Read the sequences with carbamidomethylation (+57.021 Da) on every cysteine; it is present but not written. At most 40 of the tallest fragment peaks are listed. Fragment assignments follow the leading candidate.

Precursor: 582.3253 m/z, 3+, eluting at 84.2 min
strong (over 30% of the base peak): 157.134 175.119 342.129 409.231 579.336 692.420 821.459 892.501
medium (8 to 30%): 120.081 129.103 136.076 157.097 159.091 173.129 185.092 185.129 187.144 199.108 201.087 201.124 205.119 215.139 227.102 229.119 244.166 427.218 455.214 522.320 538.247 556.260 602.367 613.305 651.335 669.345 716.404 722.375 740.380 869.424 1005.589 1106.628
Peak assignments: [(157.134, "a2+"), (175.119, "y1+"), (185.129, "b2+"), (187.144, "internal LT-CO"), (199.108, "internal PE-CO"), (201.087, "internal AE"), (201.124, "internal DL-CO"), (205.119, "y3++"), (215.139, "internal LT"), (227.102, "internal PE"), (229.119, "internal DL"), (342.129, "internal PED"), (409.231, "y3+"), (455.214, "internal LPED"), (522.320, "y4+"), (556.260, "internal PEDLT"), (579.336, "y5+"), (669.345, "internal PEDLTL"), (692.420, "y6+"), (722.375, "b7-H2O+"), (740.380, "b7+"), (821.459, "y7+"), (892.501, "y8+"), (1005.589, "y9+"), (1106.628, "y10+")]
Interpretation: ALPEDLTLAELGLPHR
Conf.: very high, 99%
Competing matches: none
Modified residues: none; Elemental formula: C78H129N21O24; Share of listed intensity explained: 76%; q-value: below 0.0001; Stretches of unproven order: A1-L2, P3-L6, P14-H15

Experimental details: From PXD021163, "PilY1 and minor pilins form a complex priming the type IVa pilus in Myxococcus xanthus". The sample was taken from Myxococcus xanthus DK 1622. Enzyme: trypsin. The spectra were recorded on Q Exactive.